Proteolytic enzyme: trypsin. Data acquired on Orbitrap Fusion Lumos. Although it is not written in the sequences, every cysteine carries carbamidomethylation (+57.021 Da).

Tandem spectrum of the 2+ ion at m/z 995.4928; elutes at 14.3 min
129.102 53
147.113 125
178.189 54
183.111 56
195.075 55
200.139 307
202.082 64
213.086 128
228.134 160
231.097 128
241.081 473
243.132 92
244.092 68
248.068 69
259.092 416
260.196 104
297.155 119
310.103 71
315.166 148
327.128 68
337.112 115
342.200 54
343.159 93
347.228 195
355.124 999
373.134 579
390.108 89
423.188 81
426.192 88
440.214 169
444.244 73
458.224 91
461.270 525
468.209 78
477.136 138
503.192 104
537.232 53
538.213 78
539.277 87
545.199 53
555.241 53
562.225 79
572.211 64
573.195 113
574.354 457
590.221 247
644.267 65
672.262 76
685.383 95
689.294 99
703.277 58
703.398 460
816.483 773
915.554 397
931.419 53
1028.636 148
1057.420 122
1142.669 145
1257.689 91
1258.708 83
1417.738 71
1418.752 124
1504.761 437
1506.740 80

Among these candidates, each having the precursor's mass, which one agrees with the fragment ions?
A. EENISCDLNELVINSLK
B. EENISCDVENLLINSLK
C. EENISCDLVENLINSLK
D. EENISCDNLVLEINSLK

D (EENISCDNLVLEINSLK).

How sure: high, 99%
Labelled peaks: 147.113 is y1; 260.196 is y2; 347.228 is y3; 461.270 is y4; 574.354 is y5; 703.398 is y6; 816.483 is y7; 915.554 is y8; 1028.636 is y9; 1142.669 is y10; 1257.689 is y11; 1417.738 is y12; 1504.761 is y13; 259.092 is b2; 373.134 is b3; 129.102 is y1-H2O; 444.244 is y4-NH3; 685.383 is y6-H2O; 241.081 is b2-H2O; 355.124 is b3-H2O; 468.209 is b4-H2O; 555.241 is b5-H2O; 1057.420 is b9-H2O; 231.097 is a2; 200.139 is NI-CO internal; 202.082 is NS internal; 228.134 is NI internal; 243.132 is LE internal; 244.092 is EN internal; 248.068 is SC internal; 297.155 is NIS-H2O internal; 315.166 is NIS internal; 342.200 is VLE internal; 343.159 is DNL internal; 390.108 is CDN internal; 477.136 is SCDN internal; 503.192 is CDNL internal